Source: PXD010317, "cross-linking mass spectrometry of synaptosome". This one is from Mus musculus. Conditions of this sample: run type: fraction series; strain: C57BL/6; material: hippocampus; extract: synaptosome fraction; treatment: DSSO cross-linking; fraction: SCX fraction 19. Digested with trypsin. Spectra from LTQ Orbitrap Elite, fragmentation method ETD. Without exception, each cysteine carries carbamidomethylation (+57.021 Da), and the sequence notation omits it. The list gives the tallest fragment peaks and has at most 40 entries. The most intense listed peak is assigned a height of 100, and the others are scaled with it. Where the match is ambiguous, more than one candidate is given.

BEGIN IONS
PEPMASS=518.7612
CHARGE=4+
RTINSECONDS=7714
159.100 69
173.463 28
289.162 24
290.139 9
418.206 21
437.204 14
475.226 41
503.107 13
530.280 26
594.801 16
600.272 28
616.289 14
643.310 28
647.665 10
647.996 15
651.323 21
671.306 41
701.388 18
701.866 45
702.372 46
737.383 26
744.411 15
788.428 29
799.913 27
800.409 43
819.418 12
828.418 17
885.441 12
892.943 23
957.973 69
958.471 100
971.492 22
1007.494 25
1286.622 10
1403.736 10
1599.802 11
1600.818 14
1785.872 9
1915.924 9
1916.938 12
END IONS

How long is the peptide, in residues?
A total of 17 residues.

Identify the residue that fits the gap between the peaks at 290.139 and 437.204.
Observed difference: 147.065. Matching residue: phenylalanine (F). Residue mass: 147.068.

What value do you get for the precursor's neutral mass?
Subtract 1.00728 from the m/z and multiply the result by 4: 2071.016 Da.

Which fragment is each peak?
y4 (616.289), z1 +R (159.100), z2 +M (290.139), z3 +F (437.204), z4 +Y (600.272), z5 +A (671.306), z7 +IT (885.441), z10++ +RDE (643.310), z13++ +LIS (799.913), z14++ +G (828.418), z15++ +E (892.943), z16+++ +R (647.665), c2 +DR (289.162), c3 +E (418.206), c4 +G (475.226), c6 +LI (701.388), c7 +S (788.428), c9++ +RD (530.280), c10++ +E (594.801), c12++ +IT (701.866), c13++ +A (737.383), c16++ +YFM (957.973), z10+H (1286.622), z15+H (1785.872), z16+++ 13C (647.996), c12++ 13C (702.372), z13++ 13C (800.409), c16++ 13C (958.471)

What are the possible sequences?
#1 DREGLISRDEITAYFMR (99%)